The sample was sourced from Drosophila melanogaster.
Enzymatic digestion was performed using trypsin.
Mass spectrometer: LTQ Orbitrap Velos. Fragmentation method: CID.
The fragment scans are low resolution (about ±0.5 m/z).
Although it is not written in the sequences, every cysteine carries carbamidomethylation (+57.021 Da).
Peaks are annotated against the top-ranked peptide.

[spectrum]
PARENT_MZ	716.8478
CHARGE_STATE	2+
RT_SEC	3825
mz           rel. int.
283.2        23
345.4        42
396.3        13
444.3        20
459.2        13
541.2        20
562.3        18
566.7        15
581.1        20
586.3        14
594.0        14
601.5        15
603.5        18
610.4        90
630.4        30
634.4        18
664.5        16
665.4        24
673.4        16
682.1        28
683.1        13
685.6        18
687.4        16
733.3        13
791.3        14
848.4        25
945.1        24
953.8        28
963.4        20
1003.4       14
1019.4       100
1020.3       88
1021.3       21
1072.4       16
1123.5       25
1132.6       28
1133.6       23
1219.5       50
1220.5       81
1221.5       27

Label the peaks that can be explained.
345.4 -> y3 +GLR, 444.3 -> y4 +V, 733.3 -> y6 +CE, 848.4 -> y7 +D, 1019.4 -> y9 +GN, 1132.6 -> y10 +L, 566.7 -> y10^2+, 1219.5 -> y11 +S, 610.4 -> y11^2+, 283.2 -> b3-H2O, 396.3 -> b4-H2O, 1133.6 -> y10 M+1

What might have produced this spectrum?
NVSLGNDCEVGLR - almost certain, 99%

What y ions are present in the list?
y3, y4, y6, y7, y9, y10 and y11.